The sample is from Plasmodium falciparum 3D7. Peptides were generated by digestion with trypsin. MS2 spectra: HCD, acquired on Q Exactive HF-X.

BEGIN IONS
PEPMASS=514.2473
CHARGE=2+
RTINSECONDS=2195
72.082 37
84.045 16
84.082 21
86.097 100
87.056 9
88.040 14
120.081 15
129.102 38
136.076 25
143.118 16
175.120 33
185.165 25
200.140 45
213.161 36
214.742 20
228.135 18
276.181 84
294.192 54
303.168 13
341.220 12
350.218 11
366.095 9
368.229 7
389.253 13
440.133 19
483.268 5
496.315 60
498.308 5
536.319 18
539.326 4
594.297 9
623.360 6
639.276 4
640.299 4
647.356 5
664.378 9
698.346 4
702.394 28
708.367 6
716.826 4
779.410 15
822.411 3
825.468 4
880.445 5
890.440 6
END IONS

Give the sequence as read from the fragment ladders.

Precursor neutral mass is 1026.480 Da (m/z 514.2473, charge state 2+).

We read the y series from the C-terminus, starting from water plus a proton (19.018):
y1 175.120: +156.102 = R
y3 389.253: +214.133 = possibly L/I + T
y4 536.319: +147.066 = F
y5 664.378: +128.059 = Q
y6 779.410: +115.032 = D
y7 880.445: +101.035 = T
From the last y ion to the whole peptide (MH+): 147.04 = M(+15.99)

That gives M[Oxidation]TDQF[gap 214.133]R; these steps do not settle the rest.

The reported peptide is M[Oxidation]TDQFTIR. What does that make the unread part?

Gap 214.133 -> TI (214.132)
The peptide's calculated mass is 1026.480 Da.

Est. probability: 99%
Annotation: y1 +R = 175.120, y3 +TI = 389.253, y4 +F = 536.319, y5 +Q = 664.378, y6 +D = 779.410, y7 +T = 880.445, y5-NH3 = 647.356, immonium Q-NH3 = 84.045, immonium L/I = 86.097, immonium D = 88.040, immonium F = 120.081